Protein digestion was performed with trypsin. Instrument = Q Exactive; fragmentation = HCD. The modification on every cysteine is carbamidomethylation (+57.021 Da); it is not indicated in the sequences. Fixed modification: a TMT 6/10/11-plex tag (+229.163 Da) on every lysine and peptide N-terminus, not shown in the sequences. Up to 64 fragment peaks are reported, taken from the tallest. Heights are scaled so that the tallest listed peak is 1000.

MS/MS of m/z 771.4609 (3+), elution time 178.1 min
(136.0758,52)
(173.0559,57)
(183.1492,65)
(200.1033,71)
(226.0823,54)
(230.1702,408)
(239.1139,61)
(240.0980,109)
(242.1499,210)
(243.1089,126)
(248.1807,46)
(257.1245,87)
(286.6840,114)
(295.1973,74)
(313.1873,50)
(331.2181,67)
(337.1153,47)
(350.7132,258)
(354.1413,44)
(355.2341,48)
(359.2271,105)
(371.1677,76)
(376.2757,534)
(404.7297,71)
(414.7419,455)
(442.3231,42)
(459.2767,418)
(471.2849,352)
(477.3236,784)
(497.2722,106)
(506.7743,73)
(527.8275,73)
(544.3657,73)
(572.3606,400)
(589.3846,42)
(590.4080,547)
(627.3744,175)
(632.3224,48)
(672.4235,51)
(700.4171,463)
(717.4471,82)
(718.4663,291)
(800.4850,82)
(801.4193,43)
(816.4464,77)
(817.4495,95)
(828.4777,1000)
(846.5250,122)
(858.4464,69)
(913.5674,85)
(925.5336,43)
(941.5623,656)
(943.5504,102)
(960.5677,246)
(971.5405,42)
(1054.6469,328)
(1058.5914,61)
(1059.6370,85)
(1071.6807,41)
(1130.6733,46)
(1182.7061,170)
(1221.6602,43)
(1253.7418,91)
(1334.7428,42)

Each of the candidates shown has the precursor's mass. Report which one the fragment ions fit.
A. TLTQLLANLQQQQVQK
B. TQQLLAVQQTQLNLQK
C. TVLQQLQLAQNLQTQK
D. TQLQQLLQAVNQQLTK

D, sequence TQLQQLLQAVNQQLTK. Matching b and y ions: 2 for A, 4 for B, 4 for C and 17 for D.

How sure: secure
Peak annotations: 376.2757 y1, 477.3236 y2, 590.4080 y3, 718.4663 y4, 846.5250 y5, 960.5677 y6, 1059.6370 y7, 1130.6733 y8, 331.2181 b1, 459.2767 b2, 572.3606 b3, 700.4171 b4, 828.4777 b5, 941.5623 b6, 1054.6469 b7, 1182.7061 b8, 1253.7418 b9, 943.5504 y6-NH3, 544.3657 a3, 672.4235 a4, 800.4850 a5, 913.5674 a6, 200.1033 int QA, 242.1499 int QL, 243.1089 int NQ, 257.1245 int QQ, 313.1873 int LQA, 355.2341 int QLL, 371.1677 int NQQ, 230.1702 tag ion